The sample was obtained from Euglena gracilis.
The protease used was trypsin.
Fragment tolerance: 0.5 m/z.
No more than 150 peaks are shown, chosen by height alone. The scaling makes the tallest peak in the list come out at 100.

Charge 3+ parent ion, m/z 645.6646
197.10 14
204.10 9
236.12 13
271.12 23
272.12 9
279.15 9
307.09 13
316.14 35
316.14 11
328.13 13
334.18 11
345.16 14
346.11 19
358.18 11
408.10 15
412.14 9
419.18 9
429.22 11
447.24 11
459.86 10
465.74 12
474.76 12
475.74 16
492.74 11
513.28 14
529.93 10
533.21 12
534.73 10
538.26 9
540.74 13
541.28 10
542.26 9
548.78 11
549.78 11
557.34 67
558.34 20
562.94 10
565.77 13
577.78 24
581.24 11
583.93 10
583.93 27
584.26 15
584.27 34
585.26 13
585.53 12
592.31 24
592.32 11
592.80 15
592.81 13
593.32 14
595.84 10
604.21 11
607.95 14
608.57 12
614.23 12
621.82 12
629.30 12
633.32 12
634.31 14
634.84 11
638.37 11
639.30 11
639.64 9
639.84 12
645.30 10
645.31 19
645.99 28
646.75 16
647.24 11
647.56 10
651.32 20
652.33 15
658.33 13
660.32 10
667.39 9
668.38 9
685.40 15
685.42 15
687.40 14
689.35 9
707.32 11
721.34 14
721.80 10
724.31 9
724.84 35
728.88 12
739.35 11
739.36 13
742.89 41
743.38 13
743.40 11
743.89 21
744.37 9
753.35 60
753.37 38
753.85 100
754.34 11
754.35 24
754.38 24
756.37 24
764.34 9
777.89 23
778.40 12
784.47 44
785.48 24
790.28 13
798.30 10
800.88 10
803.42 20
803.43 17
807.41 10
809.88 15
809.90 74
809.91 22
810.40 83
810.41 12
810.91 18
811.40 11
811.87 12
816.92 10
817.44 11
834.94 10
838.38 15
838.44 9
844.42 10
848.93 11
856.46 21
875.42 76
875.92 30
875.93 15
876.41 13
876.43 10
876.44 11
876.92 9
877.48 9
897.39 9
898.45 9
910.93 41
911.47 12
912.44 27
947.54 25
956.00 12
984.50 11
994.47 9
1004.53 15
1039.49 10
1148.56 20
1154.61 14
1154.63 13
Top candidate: LAMNGM[Oxidation]FGLEVQSHVTGK - 0.90
Precursor error: +17.0 ppm; Intensity explained: 19%; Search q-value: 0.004; From protein: Light-harvesting complex I LH38 proteins (P08976); Residues: 505-522
Fragment annotation: 204.10 -> y2+, 316.14 -> b3+, 492.74 -> y9++, 541.28 -> y5+, 577.78 -> y11++, 584.27 -> y16+++, 634.31 -> b6+, 651.32 -> y12++, 724.84 -> y13++, 753.85 -> y14++, 756.37 -> y7+, 810.40 -> y15++, 838.38 -> b8+, 875.92 -> y16++, 911.47 -> y17++, 984.50 -> y9+, 1154.61 -> y11+